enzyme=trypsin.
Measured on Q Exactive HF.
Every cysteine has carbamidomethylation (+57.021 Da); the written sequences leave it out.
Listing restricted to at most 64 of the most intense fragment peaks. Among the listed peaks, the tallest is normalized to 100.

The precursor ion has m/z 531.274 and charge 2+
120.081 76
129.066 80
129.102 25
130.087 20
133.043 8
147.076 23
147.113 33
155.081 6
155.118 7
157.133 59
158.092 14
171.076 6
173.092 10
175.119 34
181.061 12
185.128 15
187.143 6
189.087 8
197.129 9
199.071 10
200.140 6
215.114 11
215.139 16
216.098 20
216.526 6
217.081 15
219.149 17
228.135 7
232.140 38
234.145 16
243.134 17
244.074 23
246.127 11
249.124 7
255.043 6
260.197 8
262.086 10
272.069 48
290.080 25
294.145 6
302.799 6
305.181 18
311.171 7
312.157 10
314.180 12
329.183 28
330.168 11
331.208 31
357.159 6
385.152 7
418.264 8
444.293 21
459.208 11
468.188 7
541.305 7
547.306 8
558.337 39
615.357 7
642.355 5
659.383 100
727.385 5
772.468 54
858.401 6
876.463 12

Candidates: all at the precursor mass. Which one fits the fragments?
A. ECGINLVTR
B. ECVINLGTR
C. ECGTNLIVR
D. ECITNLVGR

Option D: ECITNLVGR.

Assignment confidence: 0.99
Marked peaks: imm C(cam) = 133.043, y1-NH3 = 158.092, y1 = 175.119, y2-NH3 = 215.114, y2 = 232.140, a2 = 262.086, b2-H2O = 272.069, b2 = 290.080, int(ITN-H2O) = 311.171, y3-NH3 = 314.180, int(ITN) = 329.183, y3 = 331.208, b3-H2O = 385.152, y4 = 444.293, y5-NH3 = 541.305, y5 = 558.337, y6-NH3 = 642.355, y6 = 659.383, y7 = 772.468
Apparently also in the isolation window: ALSELEIASK, charge 2, m/z 530.80; its peaks: y1 = 147.113, b2 = 185.128, y2 = 234.145, y3 = 305.181, y4 = 418.264, y5 = 547.306, y8 = 876.463